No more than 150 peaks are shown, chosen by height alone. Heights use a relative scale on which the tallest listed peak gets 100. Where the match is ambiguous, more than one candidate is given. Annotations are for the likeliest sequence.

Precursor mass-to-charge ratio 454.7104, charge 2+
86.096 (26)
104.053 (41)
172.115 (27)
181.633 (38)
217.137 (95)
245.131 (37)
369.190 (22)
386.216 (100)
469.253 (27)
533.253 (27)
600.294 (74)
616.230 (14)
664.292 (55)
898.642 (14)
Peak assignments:
m/z 386.216: y4
m/z 533.253: y5 +M(ox)
m/z 664.292: y6 +M
m/z 245.131: b2 +ML
m/z 369.190: y4-NH3
m/z 469.253: y5-CH4SO
m/z 600.294: y6-CH4SO
m/z 217.137: a2
m/z 86.096: immonium L/I
m/z 104.053: immonium M
Hits:
1) MLMM(ox)PGGR	very likely
Modifications: oxidation on M4
Chemical formula: C36H65N11O10S3
Intensity explained: 84%
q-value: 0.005

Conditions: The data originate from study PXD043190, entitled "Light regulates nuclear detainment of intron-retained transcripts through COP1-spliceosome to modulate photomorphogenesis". This sample is of Arabidopsis thaliana origin. Experimental condition: genotype: DCS1 overexpression (YFP tag); treatment: immunoprecipitation bait DCS1 (YFP tag). The peptides come from proteins digested with trypsin. Acquisition details: instrument Orbitrap Fusion, fragmentation HCD.